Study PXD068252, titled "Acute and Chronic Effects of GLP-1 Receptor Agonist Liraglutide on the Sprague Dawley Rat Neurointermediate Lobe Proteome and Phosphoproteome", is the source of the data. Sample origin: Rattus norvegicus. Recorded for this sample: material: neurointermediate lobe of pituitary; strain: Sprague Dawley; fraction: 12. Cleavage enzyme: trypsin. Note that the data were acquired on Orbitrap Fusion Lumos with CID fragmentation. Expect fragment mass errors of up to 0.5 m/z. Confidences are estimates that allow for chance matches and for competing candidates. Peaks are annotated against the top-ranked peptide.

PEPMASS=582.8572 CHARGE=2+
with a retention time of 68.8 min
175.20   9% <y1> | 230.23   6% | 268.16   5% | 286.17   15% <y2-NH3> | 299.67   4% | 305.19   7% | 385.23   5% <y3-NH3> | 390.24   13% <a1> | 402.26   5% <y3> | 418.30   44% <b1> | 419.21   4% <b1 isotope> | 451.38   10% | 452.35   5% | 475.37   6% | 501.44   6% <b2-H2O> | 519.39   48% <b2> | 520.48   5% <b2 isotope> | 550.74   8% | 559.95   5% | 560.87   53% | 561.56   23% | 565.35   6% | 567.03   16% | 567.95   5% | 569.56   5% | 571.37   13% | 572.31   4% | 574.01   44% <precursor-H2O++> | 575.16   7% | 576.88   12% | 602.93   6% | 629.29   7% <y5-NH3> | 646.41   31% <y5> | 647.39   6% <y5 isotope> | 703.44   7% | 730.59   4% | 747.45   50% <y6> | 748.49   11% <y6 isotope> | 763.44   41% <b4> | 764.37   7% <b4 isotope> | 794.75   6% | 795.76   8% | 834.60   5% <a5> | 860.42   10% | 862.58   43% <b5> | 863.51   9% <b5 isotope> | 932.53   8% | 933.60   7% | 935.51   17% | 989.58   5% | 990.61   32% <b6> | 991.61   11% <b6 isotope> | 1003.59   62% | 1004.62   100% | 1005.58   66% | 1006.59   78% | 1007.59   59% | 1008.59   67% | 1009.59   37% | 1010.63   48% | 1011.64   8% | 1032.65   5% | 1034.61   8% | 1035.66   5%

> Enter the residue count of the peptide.
The peptide has 7 residues.

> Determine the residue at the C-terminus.
The residue is arginine (R).

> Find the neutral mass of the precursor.
(m/z − 1.00728) × 2 = 1163.700 Da.

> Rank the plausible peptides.
[+304.2071]-LTPFVQR
Confidence in the match: 95%